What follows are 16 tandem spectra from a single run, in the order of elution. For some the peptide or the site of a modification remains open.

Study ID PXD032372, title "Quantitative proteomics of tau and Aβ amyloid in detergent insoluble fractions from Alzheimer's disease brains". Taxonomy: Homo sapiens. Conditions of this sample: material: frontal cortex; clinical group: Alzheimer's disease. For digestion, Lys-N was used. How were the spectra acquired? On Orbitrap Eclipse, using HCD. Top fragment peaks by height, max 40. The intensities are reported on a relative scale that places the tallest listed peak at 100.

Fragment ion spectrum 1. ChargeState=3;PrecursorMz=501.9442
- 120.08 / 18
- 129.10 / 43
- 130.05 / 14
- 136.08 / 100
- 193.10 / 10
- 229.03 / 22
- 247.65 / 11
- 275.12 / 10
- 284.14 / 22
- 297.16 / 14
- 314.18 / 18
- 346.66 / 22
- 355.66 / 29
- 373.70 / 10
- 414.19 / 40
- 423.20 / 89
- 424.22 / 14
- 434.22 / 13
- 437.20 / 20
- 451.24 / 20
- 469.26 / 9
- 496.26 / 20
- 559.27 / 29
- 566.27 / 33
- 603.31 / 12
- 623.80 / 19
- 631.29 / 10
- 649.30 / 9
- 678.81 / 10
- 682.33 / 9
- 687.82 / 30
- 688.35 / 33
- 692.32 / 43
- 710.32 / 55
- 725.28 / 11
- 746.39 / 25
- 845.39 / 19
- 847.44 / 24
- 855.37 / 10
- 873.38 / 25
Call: KGLSATVTGGQKGRGS
Est. probability: 0.60
Not ruled out: other (confidence 0.40)
Ion assignments:
373.70 → y8^2+
424.22 → y9^2+
496.26 → precursor-NH3^3+
603.31 → y13^2+
746.39 → y8
847.44 → y9

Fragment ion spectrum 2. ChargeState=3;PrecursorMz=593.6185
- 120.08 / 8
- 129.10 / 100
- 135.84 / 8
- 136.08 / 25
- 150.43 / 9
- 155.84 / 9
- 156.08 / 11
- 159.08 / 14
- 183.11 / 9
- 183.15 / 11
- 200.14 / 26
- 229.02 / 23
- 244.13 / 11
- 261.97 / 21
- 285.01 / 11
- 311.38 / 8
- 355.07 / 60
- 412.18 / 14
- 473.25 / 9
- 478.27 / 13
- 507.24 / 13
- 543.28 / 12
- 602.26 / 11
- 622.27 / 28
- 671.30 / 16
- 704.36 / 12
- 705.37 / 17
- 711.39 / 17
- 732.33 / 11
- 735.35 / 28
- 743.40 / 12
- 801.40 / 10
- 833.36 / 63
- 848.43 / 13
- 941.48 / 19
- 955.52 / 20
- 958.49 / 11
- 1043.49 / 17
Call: KADSEASSGPLLDDKASS via the M+1 peak
Est. probability: 0.90
PTMs: none; Cleavages seen: 6 of 17; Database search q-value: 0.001; Source protein: SLIT-ROBO Rho GTPase-activating protein 3 (SRGAP3, O43295); Order taken from the database: K1-A2, D3-G9, D14-S18
Ion assignments:
183.11 → b2-NH3
200.14 → b2
473.25 → y9^2+
507.24 → y5
622.27 → y6
671.30 → b7-H2O
735.35 → y7
833.36 → b9
848.43 → y8
1043.49 → b11

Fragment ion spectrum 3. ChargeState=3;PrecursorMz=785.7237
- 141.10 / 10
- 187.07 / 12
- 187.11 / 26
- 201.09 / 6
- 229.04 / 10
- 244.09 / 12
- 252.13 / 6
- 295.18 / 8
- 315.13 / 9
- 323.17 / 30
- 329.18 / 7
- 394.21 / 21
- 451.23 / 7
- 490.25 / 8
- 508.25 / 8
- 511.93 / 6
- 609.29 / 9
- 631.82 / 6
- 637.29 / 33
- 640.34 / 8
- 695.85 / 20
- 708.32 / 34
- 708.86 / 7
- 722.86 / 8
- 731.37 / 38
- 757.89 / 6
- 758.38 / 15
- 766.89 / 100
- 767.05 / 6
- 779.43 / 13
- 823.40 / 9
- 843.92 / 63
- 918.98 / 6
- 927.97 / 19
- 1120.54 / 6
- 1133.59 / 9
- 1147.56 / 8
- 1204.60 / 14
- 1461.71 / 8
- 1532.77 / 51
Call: KAEPPK[+57.0215]APEQEQAAPGPAAGGEAP
Est. probability: 0.25
Not ruled out: other (confidence 0.75)
Ion assignments:
187.07 → internal GE
187.11 → y2
201.09 → internal AE
244.09 → internal GGE
252.13 → internal PGP
315.13 → internal AGGE
323.17 → internal APGP
329.18 → b3
394.21 → internal PGPAA
451.23 → internal PGPAAG
631.82 → b11^2+
695.85 → b12^2+
708.32 → y9-H2O
722.86 → b13-NH3^2+
731.37 → b13^2+
757.89 → b14-H2O^2+
758.38 → b14-NH3^2+
766.89 → b14^2+
779.43 → b7
823.40 → y10
843.92 → b16^2+
918.98 → b18-H2O^2+
927.97 → b18^2+
1120.54 → b23^2+
1133.59 → b10
1461.71 → b13
1532.77 → b14

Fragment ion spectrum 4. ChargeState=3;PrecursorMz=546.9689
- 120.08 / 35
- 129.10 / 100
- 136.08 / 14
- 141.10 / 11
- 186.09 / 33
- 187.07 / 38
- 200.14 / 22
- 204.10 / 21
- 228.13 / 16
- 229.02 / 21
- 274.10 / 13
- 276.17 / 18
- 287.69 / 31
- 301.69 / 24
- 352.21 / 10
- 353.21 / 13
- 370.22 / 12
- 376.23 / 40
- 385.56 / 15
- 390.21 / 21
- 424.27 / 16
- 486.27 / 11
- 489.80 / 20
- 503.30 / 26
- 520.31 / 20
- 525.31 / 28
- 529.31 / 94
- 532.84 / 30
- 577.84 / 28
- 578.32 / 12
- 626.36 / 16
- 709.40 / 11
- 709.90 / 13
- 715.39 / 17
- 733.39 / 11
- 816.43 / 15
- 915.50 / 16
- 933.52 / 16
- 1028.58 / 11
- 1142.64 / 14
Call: FKNIVTPRTPPPSQG
Est. probability: 0.99
PTMs: none; Cleavages seen: 9 of 14; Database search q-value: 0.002; Source protein: Myelin basic protein (MBP, P02686); Order taken from the database: F1-K2, P7-T9, P12-S13, Q14-G15
Ion assignments:
120.08 → imm F
186.09 → y2-H2O
187.07 → y2-NH3
200.14 → internal NI-CO
204.10 → y2
228.13 → internal NI
274.10 → y3-NH3
276.17 → b2
301.69 → b5^2+
352.21 → b6^2+
390.21 → b3
486.27 → b4-NH3
503.30 → b4
520.31 → b9-H2O^2+
529.31 → b9^2+
577.84 → b10^2+
626.36 → b11^2+
709.40 → b13-H2O^2+
709.90 → b13-NH3^2+

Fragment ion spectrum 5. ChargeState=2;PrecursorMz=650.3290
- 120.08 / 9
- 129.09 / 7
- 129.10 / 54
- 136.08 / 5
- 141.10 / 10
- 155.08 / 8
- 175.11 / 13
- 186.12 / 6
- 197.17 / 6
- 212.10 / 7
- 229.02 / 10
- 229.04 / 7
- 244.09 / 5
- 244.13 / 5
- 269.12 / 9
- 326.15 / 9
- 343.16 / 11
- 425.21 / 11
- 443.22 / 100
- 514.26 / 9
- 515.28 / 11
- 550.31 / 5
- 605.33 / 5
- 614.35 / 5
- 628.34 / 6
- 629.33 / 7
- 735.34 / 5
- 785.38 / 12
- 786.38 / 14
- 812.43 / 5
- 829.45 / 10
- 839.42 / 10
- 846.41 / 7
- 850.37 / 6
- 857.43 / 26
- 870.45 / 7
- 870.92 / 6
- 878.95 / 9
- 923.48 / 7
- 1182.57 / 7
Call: KSE[+57.0215]LPSSAPGGGGV
Est. probability: 0.15
Not ruled out: [+57.0215]-KSELPSSAPGGGGV (confidence 0.15); K[+57.0215]SELPSSAPGGGGV (confidence 0.10); other (confidence 0.60)
Ion assignments, assuming the first:
155.08 → internal PG
175.11 → y2
212.10 → internal PGG
269.12 → internal PGGG
326.15 → internal PGGGG
343.16 → internal PSSA
443.22 → y6
514.26 → y7
515.28 → b4
785.38 → y10
786.38 → b7
839.42 → b8-H2O
857.43 → b8
1182.57 → b13

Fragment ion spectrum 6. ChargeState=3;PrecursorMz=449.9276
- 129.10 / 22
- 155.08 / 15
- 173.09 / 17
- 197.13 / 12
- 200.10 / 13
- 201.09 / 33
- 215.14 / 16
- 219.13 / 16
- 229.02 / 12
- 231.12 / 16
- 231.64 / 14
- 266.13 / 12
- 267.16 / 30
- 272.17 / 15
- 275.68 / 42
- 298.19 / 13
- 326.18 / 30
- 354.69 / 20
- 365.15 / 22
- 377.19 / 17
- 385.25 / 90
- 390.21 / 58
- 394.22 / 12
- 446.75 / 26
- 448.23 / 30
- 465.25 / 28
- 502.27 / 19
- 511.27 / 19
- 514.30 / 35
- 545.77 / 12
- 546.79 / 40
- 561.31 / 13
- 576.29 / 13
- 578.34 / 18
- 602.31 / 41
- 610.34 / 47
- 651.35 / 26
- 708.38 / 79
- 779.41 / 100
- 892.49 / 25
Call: none found

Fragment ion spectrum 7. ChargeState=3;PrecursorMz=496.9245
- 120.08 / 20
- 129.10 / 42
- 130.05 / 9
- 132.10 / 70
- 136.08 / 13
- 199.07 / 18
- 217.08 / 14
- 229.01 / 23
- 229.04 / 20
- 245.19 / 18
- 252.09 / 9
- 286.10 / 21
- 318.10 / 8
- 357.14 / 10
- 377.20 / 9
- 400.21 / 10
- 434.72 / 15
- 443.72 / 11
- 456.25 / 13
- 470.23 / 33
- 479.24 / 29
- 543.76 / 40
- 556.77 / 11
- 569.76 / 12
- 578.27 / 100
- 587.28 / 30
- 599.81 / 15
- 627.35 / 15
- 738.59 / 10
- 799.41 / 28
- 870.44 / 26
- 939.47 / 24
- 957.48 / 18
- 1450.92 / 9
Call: KRD[+57.0215]VAGDASESALL
Est. probability: 0.45
Not ruled out: KRDVAGD[+57.0215]ASESALL (confidence 0.20); other (confidence 0.35)
Ion assignments, assuming the first:
132.10 → y1
199.07 → internal SE-H2O
217.08 → internal SE
245.19 → y2
400.21 → b7^2+
470.23 → b9-H2O^2+
479.24 → b9^2+
543.76 → b10^2+
578.27 → b11-H2O^2+
587.28 → b11^2+
627.35 → b5
799.41 → b7
870.44 → b8
939.47 → b9-H2O
957.48 → b9

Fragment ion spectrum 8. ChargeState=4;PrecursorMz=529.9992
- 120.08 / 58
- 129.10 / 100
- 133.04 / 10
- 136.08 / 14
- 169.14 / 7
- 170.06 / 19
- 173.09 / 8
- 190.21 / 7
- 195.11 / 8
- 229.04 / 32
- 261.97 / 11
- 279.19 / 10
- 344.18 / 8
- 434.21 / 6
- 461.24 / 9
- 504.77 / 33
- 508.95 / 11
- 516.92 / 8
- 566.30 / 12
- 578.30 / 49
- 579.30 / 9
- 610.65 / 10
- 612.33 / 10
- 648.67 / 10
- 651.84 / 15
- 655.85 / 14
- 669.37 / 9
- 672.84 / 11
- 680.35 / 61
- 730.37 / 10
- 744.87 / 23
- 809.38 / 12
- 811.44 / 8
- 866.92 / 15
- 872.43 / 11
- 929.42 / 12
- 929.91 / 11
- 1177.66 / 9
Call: GVNDNEEGFFSARGHRPLD
Est. probability: 0.90
PTMs: none; Cleavages seen: 7 of 18; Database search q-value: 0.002; Source protein: Fibrinogen beta chain (FGB, P02675); Order taken from the database: G1-N5, S11-R16, P17-D19
Ion assignments:
120.08 → imm F
129.10 → a2
344.18 → y3
504.77 → y9^2+
578.30 → y10^2+
651.84 → y11^2+
680.35 → y12^2+
744.87 → y13^2+
809.38 → y14^2+

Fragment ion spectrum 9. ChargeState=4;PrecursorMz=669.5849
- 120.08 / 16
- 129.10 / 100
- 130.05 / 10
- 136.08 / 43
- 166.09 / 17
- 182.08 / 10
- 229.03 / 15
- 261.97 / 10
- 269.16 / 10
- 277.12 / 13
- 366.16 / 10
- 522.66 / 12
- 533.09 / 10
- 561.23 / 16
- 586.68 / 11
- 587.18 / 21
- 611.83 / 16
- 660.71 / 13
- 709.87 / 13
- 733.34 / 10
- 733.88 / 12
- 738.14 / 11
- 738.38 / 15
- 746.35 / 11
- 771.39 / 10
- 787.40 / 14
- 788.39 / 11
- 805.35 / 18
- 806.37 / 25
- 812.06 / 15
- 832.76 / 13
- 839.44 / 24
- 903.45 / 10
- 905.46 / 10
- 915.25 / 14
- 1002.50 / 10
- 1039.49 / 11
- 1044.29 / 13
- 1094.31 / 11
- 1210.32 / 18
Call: KIFRDGEEAGAYDGPRTADGIVSHL via the M+1 peak
Est. probability: 0.60
Not ruled out: other (confidence 0.40)
Ion assignments:
120.08 → imm F
136.08 → imm Y
269.16 → y2
611.83 → y12^2+
746.35 → b14-H2O^2+

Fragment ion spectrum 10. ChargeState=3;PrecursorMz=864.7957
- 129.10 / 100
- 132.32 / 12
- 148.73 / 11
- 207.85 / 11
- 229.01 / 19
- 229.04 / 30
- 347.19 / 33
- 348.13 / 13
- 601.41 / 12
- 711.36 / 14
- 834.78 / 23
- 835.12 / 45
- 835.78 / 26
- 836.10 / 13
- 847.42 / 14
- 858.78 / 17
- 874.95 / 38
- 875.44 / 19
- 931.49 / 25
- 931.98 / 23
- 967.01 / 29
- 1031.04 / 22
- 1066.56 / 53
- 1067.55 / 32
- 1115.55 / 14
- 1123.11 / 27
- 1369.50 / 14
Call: KRIVITGDADIDHDQALAQAIKEA via the M+1 peak
Est. probability: 0.90
PTMs: none; Cleavages seen: 6 of 23; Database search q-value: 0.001; Source protein: Band 4.1-like protein 3 (EPB41L3, Q9Y2J2); Order taken from the database: K1-A16, K22-A24
Ion assignments:
347.19 → y3
858.78 → precursor-NH3^3+
874.95 → b16^2+
931.49 → b17^2+
967.01 → b18^2+
1031.04 → b19^2+
1066.56 → b20^2+
1123.11 → b21^2+

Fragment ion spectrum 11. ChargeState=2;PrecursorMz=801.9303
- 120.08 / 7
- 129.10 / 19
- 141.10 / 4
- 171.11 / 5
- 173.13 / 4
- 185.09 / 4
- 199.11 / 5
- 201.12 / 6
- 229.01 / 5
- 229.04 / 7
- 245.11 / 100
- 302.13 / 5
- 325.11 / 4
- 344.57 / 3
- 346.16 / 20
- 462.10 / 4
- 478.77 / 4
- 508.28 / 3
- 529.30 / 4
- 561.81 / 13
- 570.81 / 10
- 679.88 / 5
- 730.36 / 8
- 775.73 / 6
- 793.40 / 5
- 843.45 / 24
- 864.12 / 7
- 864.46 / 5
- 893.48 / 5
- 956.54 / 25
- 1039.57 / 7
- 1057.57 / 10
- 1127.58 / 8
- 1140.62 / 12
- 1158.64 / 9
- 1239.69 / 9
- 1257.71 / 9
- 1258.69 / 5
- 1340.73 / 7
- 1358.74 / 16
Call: KGISQTN[+0.9840]LITTVTPE
Est. probability: 0.65
Not ruled out: KGISQ[+0.9840]TNLITTVTPE (confidence 0.20)
Source protein: Band 4.1-like protein 3 (EPB41L3, Q9Y2J2)
Ion assignments, assuming the first:
171.11 → internal GI
173.13 → internal IS-CO
199.11 → internal TP
201.12 → internal IS
245.11 → y2
346.16 → y3
478.77 → b9^2+
529.30 → b10^2+
570.81 → b11-H2O^2+
679.88 → b13^2+
843.45 → b8
956.54 → b9
1039.57 → b10-H2O
1057.57 → b10
1140.62 → b11-H2O
1158.64 → b11
1239.69 → b12-H2O
1257.71 → b12
1340.73 → b13-H2O
1358.74 → b13

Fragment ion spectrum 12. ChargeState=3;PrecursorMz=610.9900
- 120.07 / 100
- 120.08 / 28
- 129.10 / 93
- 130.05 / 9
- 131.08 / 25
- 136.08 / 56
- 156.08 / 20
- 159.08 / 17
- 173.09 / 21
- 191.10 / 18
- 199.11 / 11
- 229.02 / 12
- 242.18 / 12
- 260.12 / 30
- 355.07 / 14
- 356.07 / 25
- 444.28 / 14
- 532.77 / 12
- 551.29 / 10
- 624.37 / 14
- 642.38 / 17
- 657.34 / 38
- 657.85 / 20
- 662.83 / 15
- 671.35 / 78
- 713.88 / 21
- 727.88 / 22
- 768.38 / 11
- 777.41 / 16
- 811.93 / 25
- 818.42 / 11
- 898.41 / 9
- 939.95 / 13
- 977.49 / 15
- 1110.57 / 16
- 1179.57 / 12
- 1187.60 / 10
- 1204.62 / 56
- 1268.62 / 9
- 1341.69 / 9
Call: KLTTPTYGDLNHLVSAT
Est. probability: 0.99
PTMs: none; Cleavages seen: 10 of 16; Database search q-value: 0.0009; Order taken from the database: K1-L2, P5-T6, Y7-D9, L10-N11
Ion assignments:
120.07 → y1
131.08 → internal SA-CO
136.08 → imm Y
159.08 → internal SA
173.09 → y2-H2O
191.10 → y2
199.11 → internal TP
242.18 → b2
260.12 → y3-H2O
444.28 → b4
624.37 → b6-H2O
642.38 → b6
662.83 → b12-NH3^2+
671.35 → b12^2+
727.88 → b13^2+
777.41 → b14^2+
811.93 → b15-H2O^2+
977.49 → b9
1187.60 → b11-NH3
1204.62 → b11
1341.69 → b12

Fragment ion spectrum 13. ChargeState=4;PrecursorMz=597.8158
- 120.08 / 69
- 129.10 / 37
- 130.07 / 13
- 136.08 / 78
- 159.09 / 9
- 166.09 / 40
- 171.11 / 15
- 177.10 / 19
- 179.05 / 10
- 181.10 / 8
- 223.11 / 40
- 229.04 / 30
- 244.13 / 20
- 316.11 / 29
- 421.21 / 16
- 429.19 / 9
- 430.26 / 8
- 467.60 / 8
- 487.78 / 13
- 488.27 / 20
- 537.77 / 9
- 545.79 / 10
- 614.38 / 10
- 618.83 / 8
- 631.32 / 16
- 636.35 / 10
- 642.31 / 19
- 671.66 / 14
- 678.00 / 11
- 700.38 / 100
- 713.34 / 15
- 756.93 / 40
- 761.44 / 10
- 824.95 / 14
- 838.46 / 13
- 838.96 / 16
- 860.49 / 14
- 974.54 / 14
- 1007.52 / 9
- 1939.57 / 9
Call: KSRN[+0.9840]NILRTSLDLYANVIHC[+57.0215]
Est. probability: 0.55
Not ruled out: KSRNN[+0.9840]ILRTSLDLYANVIHC[+57.0215] (confidence 0.30); other (confidence 0.15)
Source protein: Isocitrate dehydrogenase [NAD] subunit gamma, mitochondrial (IDH3G, P51553)
Ion assignments, assuming the first:
136.08 → imm Y
179.05 → y1
316.11 → y2
429.19 → y3
642.31 → y5
700.38 → b12^2+
713.34 → y6
756.93 → b13^2+
838.46 → b14^2+
838.96 → b14^2+ isotope

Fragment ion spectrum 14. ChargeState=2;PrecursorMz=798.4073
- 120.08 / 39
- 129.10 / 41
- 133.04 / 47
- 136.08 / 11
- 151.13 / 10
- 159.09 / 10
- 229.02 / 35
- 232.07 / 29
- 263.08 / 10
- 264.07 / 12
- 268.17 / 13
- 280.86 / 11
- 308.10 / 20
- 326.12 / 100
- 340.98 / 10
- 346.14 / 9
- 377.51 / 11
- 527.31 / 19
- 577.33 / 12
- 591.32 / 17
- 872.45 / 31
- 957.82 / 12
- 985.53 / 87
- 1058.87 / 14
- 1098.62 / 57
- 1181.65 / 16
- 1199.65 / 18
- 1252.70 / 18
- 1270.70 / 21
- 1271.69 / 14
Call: KALDVGSGSGILTAC[+57.0215]F
Est. probability: 0.90
PTMs: carbamidomethylation on C15; Cleavages seen: 6 of 15; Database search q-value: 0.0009; Source protein: Protein-L-isoaspartate(D-aspartate) O-methyltransferase (PCMT1, P22061); Order taken from the database: K1-V5, G6-G10, C15-F16
Ion assignments:
120.08 → imm F
133.04 → imm C(cam)
232.07 → internal AC[+57.0215]
308.10 → y2-H2O
326.12 → y2
527.31 → b5
872.45 → b10
985.53 → b11
1098.62 → b12
1181.65 → b13-H2O
1199.65 → b13
1252.70 → b14-H2O
1270.70 → b14

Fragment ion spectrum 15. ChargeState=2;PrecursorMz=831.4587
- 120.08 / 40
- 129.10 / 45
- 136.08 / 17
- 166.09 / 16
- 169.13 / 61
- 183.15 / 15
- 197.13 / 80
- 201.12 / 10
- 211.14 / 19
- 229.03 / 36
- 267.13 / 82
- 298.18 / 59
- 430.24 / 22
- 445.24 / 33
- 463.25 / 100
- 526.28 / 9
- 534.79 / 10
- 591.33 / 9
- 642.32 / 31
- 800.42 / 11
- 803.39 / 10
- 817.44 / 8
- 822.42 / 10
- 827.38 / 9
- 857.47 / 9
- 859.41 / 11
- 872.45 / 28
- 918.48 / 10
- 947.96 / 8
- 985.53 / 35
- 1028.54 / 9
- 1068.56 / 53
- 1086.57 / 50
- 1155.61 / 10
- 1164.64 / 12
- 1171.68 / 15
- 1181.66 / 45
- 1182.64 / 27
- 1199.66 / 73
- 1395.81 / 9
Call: KLATQSNEITIPVTF
Est. probability: 0.90
PTMs: none; Cleavages seen: 6 of 14; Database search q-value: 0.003; Source protein: Heat shock protein beta-1 (HSPB1, P04792); Order taken from the database: K1-E8, P12-V13
Ion assignments:
120.08 → imm F
166.09 → y1
169.13 → internal PV-CO
183.15 → internal IP-CO
197.13 → internal PV
201.12 → internal VT
211.14 → internal IP
267.13 → y2
298.18 → internal PVT
445.24 → y4-H2O
463.25 → y4
534.79 → b10-H2O^2+
591.33 → b11-H2O^2+
872.45 → b8
985.53 → b9
1068.56 → b10-H2O
1086.57 → b10
1181.66 → b11-H2O
1182.64 → b11-NH3
1199.66 → b11

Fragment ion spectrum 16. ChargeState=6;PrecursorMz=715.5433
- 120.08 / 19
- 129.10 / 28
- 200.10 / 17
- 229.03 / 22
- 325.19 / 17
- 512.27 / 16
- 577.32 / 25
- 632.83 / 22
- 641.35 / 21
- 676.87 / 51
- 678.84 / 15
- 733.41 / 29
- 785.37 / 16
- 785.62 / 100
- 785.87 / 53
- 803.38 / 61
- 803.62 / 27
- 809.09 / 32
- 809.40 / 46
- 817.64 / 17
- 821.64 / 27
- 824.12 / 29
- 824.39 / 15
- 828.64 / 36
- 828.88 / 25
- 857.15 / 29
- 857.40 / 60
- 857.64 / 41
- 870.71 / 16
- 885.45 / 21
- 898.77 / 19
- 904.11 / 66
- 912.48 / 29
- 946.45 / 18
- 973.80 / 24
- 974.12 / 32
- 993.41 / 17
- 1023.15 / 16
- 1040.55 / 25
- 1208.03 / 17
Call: unassigned